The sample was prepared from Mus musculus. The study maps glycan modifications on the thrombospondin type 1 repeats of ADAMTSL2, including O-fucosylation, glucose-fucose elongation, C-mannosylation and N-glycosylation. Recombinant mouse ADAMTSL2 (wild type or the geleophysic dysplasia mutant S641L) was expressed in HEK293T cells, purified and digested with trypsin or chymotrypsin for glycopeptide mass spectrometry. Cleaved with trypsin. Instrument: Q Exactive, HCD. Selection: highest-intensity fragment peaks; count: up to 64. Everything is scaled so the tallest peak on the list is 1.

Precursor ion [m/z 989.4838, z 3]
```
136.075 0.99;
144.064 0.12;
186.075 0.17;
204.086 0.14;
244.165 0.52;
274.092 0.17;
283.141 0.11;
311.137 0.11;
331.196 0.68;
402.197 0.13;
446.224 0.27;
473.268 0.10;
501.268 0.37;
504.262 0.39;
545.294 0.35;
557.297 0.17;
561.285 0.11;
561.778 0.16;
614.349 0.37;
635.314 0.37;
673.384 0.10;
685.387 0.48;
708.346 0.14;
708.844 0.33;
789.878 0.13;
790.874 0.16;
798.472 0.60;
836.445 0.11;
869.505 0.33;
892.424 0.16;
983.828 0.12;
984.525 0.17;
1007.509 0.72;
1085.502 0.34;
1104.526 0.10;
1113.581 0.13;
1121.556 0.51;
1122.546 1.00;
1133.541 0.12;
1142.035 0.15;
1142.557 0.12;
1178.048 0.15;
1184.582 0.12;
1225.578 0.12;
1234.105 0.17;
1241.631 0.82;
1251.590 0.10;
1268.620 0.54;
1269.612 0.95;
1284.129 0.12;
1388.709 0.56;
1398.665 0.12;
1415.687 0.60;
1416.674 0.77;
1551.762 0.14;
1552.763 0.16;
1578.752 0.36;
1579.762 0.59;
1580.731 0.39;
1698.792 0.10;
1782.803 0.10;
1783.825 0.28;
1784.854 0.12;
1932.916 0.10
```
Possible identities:
1. KSADVLALADEAGFYFFNGNYKVDSPK - 99%
Mods: none
Chemical formula: C137H200N32O42
Error: -6.8 ppm
Bond coverage: 20 of 26
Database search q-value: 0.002
Protein: ADAMTS-like protein 2 (Adamtsl2, Q7TSK7)
Location: 249-275
Neutral mass: 2965.430 Da
Fragment assignments: 136.08 imm Y | 1241.63 b13 | 1007.51 y9 | 331.20 y3 | 1415.69 y12 | 798.47 b8 | 1579.76 y13+i | 1388.71 b14 | 1268.62 y11 | 244.17 y2 | 1121.56 y10 | 685.39 b7 | 504.26 y9^2 | 501.27 b5 | 614.35 b6 | 1578.75 y13 | 545.29 y5 | 869.51 b9 | 446.22 y4 | 984.53 b10 | 557.30 b11^2 | 1552.76 b15+i | 1551.76 b15 | 708.35 y12^2 | 789.88 y13^2 | 402.20 b4 | 1113.58 b11 | 1398.67 y12-NH3 | 561.29 y10^2 | 311.14 FY internal | 836.45 y7 | 283.14 FY-CO internal | 1251.59 y11-NH3 | 473.27 a5 | 673.38 y6 | 1104.53 y10-NH3